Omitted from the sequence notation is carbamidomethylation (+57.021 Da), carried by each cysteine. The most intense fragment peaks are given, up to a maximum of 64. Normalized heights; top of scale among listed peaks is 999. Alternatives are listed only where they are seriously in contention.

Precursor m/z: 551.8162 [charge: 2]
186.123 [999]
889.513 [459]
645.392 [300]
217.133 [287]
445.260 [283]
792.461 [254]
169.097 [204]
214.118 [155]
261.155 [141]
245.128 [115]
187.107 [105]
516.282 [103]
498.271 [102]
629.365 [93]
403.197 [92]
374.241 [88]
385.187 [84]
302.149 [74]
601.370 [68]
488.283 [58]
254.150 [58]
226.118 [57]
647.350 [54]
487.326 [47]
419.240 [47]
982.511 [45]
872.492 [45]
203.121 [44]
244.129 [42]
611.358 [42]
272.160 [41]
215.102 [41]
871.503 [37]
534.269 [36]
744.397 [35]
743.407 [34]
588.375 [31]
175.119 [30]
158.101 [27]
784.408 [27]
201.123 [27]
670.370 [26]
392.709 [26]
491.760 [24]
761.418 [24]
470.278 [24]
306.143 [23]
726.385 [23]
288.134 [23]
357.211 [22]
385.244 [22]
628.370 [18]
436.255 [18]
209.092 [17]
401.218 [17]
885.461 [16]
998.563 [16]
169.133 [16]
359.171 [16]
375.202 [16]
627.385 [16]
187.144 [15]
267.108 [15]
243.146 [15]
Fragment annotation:
m/z 261.155: y2+
m/z 374.241: y3+
m/z 487.326: y4+
m/z 588.375: y5+
m/z 645.392: y6+
m/z 792.461: y7+
m/z 889.513: y8+
m/z 445.260: y8++
m/z 214.118: b2+
m/z 243.146: y2-H2O+
m/z 244.129: y2-NH3+
m/z 357.211: y3-NH3+
m/z 627.385: y6-H2O+
m/z 628.370: y6-NH3+
m/z 871.503: y8-H2O+
m/z 872.492: y8-NH3+
m/z 436.255: y8-H2O++
m/z 186.123: a2+
m/z 217.133: PF-CO internal
m/z 245.128: PF internal
m/z 254.150: GTL-H2O internal
m/z 272.160: GTL internal
m/z 288.134: FGT-H2O internal
m/z 302.149: PFG internal
m/z 306.143: FGT internal
m/z 385.244: GTLL internal
m/z 401.218: VPFG internal
m/z 403.197: PFGT internal
m/z 516.282: PFGTL internal
m/z 629.365: PFGTLL internal
Hits: {"NVPFGTLLNK": 0.99}
Bonds covered: 7 of 9
Protein match: 3-mercaptopyruvate sulfurtransferase (SPO3719, Q5LM45)
Protein's organism: Ruegeria pomeroyi
Observed mass: 1101.618 Da
Order not fixed by the main ion series: N1-V2, N9-K10
Likely also present: DVVKDLPTHLDLMR (3+, m/z 551.30): y1+ 175.119, b2+ 215.102, y3+ 419.240, y4+ 534.269, y5+ 647.350, y6+ 784.408, y7+ 885.461, y8+ 982.511

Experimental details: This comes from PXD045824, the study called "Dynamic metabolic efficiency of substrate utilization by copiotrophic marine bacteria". Organisms in this study: Alteromonas macleodii and Ruegeria pomeroyi DSS-3. Experimental condition: strain: DSS-3; material: cells; medium: acetate. Proteolytic enzyme: trypsin. Instrument | Orbitrap Fusion.